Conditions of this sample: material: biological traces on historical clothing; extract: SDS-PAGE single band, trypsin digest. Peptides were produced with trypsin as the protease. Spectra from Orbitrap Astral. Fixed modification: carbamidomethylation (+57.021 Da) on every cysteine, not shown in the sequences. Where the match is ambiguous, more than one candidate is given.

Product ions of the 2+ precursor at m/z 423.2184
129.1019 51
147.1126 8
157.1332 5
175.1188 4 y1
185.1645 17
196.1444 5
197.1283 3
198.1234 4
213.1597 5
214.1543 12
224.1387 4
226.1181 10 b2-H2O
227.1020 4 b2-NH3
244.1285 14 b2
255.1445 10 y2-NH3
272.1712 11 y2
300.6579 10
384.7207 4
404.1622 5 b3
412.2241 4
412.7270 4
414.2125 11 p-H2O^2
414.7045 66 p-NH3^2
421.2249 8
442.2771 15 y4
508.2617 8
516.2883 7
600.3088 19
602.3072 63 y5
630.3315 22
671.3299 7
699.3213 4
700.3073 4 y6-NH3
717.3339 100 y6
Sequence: KN(deam)CGIPR (high, 99%)
Theoretical neutral mass: 844.4225 Da | Error: -0.3 ppm | Bonds covered: 5 of 6 | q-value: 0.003 | Precursor neutral mass: 844.422 Da | Order not shown by the fragments: G4-I5